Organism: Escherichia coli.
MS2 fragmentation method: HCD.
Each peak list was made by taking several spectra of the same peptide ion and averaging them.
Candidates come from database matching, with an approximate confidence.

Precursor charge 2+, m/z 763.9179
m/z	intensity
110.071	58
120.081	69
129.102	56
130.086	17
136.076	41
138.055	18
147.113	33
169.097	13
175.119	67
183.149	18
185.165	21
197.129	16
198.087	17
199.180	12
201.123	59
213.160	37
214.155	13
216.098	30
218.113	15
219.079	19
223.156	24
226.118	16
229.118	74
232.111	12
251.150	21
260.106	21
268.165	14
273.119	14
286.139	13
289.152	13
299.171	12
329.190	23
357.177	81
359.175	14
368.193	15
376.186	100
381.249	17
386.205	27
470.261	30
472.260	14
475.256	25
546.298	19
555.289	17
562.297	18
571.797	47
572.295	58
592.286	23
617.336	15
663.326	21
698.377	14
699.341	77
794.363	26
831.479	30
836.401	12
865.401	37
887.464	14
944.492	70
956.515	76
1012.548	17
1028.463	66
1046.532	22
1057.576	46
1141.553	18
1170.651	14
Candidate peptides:
1. DLQIIGGNVATAAGAR | near certain
PTMs: none | Matched intensity: 26% | Cleavages seen: 8 of 15 | Protein: Inosine-5'-monophosphate dehydrogenase (guaB, P0ADG7) | Location: 270-285 | Order not fixed by the main ion series: D1-L2, G7-V9, T11-A15
Interpreted peaks: 175.119 is y1, 201.123 is a2, 229.118 is b2, 357.177 is b3, 386.205 is int. NVAT, 470.261 is b4, 546.298 is y6, 617.336 is y7, 887.464 is y10, 944.492 is y11, 1057.576 is y12, 1170.651 is y13